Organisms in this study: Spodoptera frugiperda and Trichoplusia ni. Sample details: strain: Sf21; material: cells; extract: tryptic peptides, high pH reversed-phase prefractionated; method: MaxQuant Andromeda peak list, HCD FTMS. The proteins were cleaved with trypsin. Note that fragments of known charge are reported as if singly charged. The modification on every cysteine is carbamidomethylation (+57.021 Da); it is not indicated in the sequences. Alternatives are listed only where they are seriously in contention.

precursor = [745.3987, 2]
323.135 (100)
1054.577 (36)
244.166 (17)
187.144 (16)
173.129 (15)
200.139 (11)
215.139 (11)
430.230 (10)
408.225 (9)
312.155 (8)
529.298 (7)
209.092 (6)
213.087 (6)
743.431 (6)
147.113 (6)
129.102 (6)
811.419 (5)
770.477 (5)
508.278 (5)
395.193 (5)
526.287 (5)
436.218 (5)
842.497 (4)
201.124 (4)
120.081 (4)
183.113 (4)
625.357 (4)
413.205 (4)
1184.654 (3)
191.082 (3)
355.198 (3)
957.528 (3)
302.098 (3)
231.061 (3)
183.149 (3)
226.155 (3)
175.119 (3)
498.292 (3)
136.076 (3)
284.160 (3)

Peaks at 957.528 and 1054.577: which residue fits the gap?
The residue matching the gap of 97.049 is proline (P), residue mass 97.053.

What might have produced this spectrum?
[Gln->pyro-Glu]-QPNLPDVTLVGEPK
Reliability: secure, 99%

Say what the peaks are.
y1 at 147.113, y2 at 244.166, y4 at 430.230, y5 at 529.298, y7 at 743.431, y8 at 842.497, y9 at 957.528, y10 at 1054.577, b2 at 209.092, b3 at 323.135, b4 at 436.218, y1-H2O at 129.102, y2-H2O at 226.155, y3-H2O at 355.198, y4-NH3 at 413.205, y6-NH3 at 625.357, b2-H2O at 191.082, a4 at 408.225, internal-VT-CO at 173.129, internal-VT-H2O at 183.113, internal-TL-CO at 187.144, internal-VT at 201.124, internal-PD at 213.087, internal-TL at 215.139, internal-PDV at 312.155, internal-PDVTL at 526.287

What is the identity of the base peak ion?
The ion b3 accounts for m/z 323.135: the first 3 residues (QPN), charge 1+.

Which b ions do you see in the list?
b2, b3 and b4.

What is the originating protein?
Src substrate cortactin isoform X1 (LOC118278106, A0A9R0DHL2, Spodoptera frugiperda), residues 422 to 435 (not unique: other genes encoding it, 1).